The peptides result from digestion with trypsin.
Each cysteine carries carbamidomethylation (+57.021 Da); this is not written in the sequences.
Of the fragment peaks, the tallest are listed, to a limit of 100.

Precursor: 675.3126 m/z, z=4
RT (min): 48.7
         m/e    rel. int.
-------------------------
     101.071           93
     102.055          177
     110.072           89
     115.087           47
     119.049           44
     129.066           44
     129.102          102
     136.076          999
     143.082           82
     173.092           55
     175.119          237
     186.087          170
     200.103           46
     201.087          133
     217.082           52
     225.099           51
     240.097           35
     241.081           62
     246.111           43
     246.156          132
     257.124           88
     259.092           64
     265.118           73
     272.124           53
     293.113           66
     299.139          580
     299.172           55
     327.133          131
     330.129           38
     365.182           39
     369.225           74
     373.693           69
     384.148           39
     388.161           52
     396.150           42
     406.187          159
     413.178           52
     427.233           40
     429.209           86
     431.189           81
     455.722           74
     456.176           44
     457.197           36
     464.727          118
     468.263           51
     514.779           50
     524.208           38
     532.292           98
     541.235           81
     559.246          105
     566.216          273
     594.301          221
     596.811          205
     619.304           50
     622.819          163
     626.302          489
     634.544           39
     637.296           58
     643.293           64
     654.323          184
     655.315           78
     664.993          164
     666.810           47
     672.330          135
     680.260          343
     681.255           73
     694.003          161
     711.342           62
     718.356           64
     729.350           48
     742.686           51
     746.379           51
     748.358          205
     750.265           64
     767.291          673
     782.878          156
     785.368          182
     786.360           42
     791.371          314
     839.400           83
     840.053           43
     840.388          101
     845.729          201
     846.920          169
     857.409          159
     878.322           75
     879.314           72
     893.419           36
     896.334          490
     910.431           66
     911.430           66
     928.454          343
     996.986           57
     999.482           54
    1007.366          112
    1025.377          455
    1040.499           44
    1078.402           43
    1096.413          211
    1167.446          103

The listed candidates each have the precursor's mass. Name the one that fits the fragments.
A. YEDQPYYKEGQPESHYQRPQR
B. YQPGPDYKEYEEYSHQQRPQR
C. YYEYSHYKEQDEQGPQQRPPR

(C)
Matched ions (b and y): 3 for A, 3 for B and 20 for C.

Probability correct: 99%
Peak annotations: 136.076: immonium Y; 299.139: a(2); 928.454: y(15)(2+); 791.371: y(19)(3+); 175.119: y(1); 596.811: y(10)(2+); 748.358: y(18)(3+); 845.729: y(20)(3+); 654.323: y(11)(2+); 102.055: immonium E; 846.920: y(14)(2+); 664.993: y(16)(3+); 694.003: y(17)(3+); 782.878: y(13)(2+); 327.133: b(2); 532.292: y(9)(2+); 101.071: immonium Q; 110.072: immonium H; 369.225: y(3); 718.356: y(12)(2+); 996.986: y(16)(2+); 388.161: YSH internal; 468.263: y(8)(2+); 619.304: y(15)(3+); 456.176: b(3); 1040.499: y(17)(2+); 634.544: y(20)(4+)
Probable second peptide in the scan: SGTGQQLGQAAEESNCCAR/3 at m/z 675.29, with 246.111: b(3); 246.156: y(2); 406.187: y(3); 431.189: b(5); 559.246: b(6); 566.216: y(4); 672.330: b(7); 680.260: y(5); 729.350: b(8); 767.291: y(6); 857.409: b(9); 896.334: y(7); 999.482: b(11); 1025.377: y(8); 1096.413: y(9); 1167.446: y(10)